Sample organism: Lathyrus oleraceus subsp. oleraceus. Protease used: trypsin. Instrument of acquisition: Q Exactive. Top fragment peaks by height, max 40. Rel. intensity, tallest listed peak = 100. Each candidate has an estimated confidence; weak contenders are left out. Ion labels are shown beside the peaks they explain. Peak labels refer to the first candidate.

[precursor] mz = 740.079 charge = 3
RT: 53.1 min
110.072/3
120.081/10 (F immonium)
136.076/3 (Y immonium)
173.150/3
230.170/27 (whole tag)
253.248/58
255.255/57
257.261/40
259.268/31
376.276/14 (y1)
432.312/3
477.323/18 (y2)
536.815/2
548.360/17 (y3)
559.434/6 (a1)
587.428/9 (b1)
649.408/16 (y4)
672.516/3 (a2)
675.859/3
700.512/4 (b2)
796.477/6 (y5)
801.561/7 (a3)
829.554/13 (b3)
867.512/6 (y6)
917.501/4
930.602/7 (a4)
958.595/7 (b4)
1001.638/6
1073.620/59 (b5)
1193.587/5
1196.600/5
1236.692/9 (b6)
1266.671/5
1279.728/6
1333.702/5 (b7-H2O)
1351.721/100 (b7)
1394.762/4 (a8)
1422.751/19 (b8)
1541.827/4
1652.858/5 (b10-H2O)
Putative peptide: [+229.1629]-K[+229.1629]LEEDYDAFTATK[+229.1629]
Chance of being right: 99%
Formula: C92[13C]12H163N18[15N]3O31
Calculated monoisotopic mass: 2217.2137 Da
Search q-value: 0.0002
Protein match: Universal stress protein phos34 (KIW84_044052, A0A9D5ASI6)
Protein positions: 124-136
Neutral mass: 2217.215 Da